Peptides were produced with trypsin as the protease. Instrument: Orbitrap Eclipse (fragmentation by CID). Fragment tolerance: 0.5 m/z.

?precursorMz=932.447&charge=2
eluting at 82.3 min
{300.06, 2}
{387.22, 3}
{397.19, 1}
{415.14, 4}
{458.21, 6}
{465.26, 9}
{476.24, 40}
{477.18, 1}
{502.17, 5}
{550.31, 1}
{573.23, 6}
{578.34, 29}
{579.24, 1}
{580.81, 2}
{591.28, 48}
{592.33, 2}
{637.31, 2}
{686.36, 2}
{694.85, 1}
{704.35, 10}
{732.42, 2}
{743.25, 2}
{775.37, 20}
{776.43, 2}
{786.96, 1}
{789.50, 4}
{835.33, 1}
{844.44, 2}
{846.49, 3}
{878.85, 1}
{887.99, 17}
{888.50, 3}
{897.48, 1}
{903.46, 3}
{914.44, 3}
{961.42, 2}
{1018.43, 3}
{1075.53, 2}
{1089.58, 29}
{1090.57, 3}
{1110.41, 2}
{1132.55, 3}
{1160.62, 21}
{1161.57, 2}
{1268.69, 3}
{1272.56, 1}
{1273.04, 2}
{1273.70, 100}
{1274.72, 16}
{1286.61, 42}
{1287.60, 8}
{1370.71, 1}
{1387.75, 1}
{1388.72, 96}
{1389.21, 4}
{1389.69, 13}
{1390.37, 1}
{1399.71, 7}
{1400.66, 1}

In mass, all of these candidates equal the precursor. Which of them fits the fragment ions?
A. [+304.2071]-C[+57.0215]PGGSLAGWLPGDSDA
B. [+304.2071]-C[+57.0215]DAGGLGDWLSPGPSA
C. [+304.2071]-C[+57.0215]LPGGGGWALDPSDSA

C, namely [+304.2071]-C[+57.0215]LPGGGGWALDPSDSA. Matches (b and y ions) = 3 for A, 3 for B and 20 for C.

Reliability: almost certain, 99%
Fragment matches: b10 1273.70 | b11 1388.72 | y6 591.28 | y14 1286.61 | y5 476.24 | b2 578.34 | b8 1089.58 | b9 1160.62 | y8 775.37 | b10 13C 1274.72 | y7 704.35 | b1 465.26 | y14 13C 1287.60 | y15 1399.71 | y6-H2O 573.23 | y5-H2O 458.21 | b5 789.50 | b7 903.46 | y10 1018.43 | b6 846.49 | y12 1132.55 | y14-H2O 1268.69 | b8 13C 1090.57 | y6 13C 592.33 | y9 961.42 | y11 1075.53 | b9 13C 1161.57 | y8 13C 776.43 | b2 13C 579.24 | y5 13C 477.18 | y15 13C 1400.66 | b11-H2O 1370.71